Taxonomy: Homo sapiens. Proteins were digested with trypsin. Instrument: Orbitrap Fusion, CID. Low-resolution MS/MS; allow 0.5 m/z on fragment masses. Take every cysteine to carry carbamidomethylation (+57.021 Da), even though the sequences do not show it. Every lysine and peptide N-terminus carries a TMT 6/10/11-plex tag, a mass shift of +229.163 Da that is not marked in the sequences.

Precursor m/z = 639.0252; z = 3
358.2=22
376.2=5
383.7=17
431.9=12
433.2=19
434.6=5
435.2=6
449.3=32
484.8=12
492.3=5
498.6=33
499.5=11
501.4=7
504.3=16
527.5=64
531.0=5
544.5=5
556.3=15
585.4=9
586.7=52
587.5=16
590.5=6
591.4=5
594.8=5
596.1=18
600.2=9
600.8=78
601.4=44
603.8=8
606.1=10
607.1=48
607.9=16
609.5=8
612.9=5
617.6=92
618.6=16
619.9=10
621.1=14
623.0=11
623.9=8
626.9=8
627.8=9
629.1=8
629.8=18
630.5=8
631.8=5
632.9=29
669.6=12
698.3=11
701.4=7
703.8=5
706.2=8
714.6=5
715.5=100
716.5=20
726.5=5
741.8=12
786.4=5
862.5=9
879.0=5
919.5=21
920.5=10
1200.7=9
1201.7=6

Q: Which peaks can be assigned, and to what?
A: 715.5 y5+, 600.8 b10++, 527.5 b9++, 498.6 b8++, 449.3 b7++, 358.2 y1-H2O+ or y5++, 919.5 y7+, 716.5 y5+ M+1, 433.2 y2+, 383.7 b6++, 504.3 y3+, 431.9 y6++, 741.8 b13++, 920.5 y7+ M+1, 862.5 y6+, 1200.7 b10+, 603.8 y10++, 501.4 b3+, 1201.7 b10+ M+1, 376.2 y1+

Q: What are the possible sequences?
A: TVAHAGMVGFPNAGK (99%)

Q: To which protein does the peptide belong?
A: Mitochondrial ribosome-associated GTPase 2 (MTG2, Q9H4K7), residues 223 to 237.

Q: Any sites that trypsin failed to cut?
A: No site was missed.

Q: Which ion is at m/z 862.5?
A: The identity of the m/z 862.5 peak is y6+: the last 6 residues (FPNAGK), charge 1+.